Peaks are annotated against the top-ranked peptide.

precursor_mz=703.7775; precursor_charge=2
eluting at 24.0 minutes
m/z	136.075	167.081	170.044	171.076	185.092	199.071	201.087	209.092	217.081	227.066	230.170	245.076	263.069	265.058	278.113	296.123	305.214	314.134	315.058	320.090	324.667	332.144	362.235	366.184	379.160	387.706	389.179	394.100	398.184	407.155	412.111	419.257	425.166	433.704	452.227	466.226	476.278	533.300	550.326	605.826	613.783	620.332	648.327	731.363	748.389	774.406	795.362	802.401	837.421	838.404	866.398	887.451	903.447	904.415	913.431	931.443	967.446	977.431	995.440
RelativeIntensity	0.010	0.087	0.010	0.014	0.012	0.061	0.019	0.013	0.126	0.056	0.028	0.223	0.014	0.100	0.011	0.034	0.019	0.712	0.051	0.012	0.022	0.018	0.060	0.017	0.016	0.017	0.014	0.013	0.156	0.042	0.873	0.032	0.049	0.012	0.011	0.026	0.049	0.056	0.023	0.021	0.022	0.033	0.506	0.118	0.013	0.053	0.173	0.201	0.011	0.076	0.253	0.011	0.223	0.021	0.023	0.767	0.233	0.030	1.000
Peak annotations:
315.058 → y2
412.111 → y3
362.235 → b1
419.257 → b2
476.278 → b3
533.300 → b4
648.327 → b5
795.362 → b6
866.398 → b7
995.440 → b8
217.081 → y2-H3PO4
314.134 → y3-H3PO4
394.100 → y3-H2O
731.363 → b6-CH4SO
802.401 → b7-CH4SO
931.443 → b8-CH4SO
977.431 → b8-H2O
620.332 → a5
838.404 → a7
967.446 → a8
201.087 → int(AE)
263.069 → int(DM[Oxidation])
265.058 → int(PS[Phospho])
320.090 → int(GDM[Oxidation])
305.214 → intact tag
Interpretation: [TMTpro]-GGGGDM[Oxidation]AEPS[Phospho]E
Confidence: 99%
Other contenders: none in contention
PTMs: a TMTpro tag on the N-terminus, oxidation on M6 and phosphorylation on S10
Precursor error: +0.8 ppm
Intensity explained: 80%
Bonds covered: 9 of 10
Protein match: U1 small nuclear ribonucleoprotein 70 kDa (SNRNP70, P08621)
Residues: 311-321
Species: Homo sapiens
Precursor neutral mass: 1405.540 Da
Order not fixed by the main ion series: S10-E11

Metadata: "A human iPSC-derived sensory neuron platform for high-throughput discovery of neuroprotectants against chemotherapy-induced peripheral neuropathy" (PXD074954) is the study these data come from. Organism: Homo sapiens. Conditions of this sample: run type: fraction series; extract: Fe-NTA phosphopeptide enrichment; fraction: 17. The proteins had been digested by trypsin. Mass spectrometer: Orbitrap Ascend. Fragmentation method: HCD.